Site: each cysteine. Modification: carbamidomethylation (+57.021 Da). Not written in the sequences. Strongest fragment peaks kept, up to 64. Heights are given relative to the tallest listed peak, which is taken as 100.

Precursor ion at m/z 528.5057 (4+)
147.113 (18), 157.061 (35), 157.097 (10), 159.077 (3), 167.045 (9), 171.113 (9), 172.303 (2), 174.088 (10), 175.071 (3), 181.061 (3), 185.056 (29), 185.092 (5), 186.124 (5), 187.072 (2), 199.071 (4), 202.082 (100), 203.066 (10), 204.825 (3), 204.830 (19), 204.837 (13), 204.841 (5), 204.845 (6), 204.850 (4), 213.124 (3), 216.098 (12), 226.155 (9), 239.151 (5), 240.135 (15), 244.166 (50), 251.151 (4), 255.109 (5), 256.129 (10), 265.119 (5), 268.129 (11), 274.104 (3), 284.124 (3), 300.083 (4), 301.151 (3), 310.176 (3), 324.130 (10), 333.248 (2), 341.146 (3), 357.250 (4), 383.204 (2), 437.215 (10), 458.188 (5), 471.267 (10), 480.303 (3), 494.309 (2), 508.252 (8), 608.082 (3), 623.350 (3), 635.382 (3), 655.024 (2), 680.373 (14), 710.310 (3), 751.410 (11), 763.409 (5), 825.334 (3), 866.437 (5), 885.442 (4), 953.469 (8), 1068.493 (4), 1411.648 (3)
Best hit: SNVGSQKPSSADSDAGEHLPK - 99%
Chemical formula: C86H139N27O35 | Calculated mass: 2109.9927 Da | Precursor error: +0.5 ppm | Share of listed intensity explained: 68% | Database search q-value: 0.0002 | Precursor neutral mass: 2109.994 Da | Order taken from the database: S1-N2, G4-S9, S10-A11
Annotated peaks: {"147.113": "y1", "157.061": "internal-SS-H2O", "157.097": "internal-VG", "159.077": "internal-SA", "174.088": "a2", "175.071": "internal-SS", "185.056": "b2-NH3", "185.092": "internal-PS", "187.072": "internal-AD", "202.082": "b2", "203.066": "internal-DS", "216.098": "internal-SQ", "226.155": "y2-H2O", "244.166": "y2", "251.151": "internal-HL", "274.104": "internal-SAD", "284.124": "b3-NH3", "301.151": "b3", "324.130": "internal-GEH", "341.146": "b4-NH3", "357.250": "y3", "437.215": "internal-GEHL", "458.188": "internal-PSSAD", "494.309": "y4", "623.350": "y5", "680.373": "y6", "751.410": "y7", "866.437": "y8", "885.442": "b9", "953.469": "y9", "1068.493": "y10"}

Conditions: Enzyme used for proteolysis: trypsin. Tandem mass spectra were obtained on Q Exactive.